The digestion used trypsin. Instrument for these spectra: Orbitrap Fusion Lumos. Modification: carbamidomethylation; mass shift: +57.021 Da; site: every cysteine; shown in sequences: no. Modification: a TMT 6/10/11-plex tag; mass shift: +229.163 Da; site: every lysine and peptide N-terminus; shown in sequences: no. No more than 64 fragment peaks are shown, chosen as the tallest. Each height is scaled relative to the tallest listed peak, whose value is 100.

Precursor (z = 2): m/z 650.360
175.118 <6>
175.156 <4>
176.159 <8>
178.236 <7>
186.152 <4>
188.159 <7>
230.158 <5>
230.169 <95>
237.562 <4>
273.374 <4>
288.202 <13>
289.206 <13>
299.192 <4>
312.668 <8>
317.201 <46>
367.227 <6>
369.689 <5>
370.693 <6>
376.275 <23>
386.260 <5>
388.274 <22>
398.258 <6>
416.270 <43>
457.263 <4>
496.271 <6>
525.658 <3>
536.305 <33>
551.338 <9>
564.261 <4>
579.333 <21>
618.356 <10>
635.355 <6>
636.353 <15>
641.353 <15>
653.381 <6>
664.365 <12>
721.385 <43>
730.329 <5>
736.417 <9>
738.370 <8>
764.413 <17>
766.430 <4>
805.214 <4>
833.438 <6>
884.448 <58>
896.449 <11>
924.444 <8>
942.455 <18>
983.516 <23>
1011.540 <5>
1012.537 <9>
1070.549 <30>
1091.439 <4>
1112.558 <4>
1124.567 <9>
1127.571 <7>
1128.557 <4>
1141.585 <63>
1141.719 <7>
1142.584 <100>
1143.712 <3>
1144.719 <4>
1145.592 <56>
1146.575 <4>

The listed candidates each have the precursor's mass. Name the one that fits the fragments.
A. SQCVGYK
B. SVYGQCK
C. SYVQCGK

B, namely SVYGQCK. Tally of matched b and y ions: 4 for A, 12 for B and 6 for C.

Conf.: 99%
Ion assignments: 230.169 tag ion | 289.206 a1+ | 317.201 b1+ | 376.275 y1+ | 388.274 a2+ | 398.258 b2-H2O+ | 416.270 b2+ | 536.305 y2+ | 551.338 a3+ | 579.333 b3+ | 636.353 b4+ | 641.353 precursor-H2O++ | 664.365 y3+ | 721.385 y4+ | 736.417 a5+ | 764.413 b5+ | 884.448 y5+ | 896.449 a6+ | 924.444 b6+ | 983.516 y6+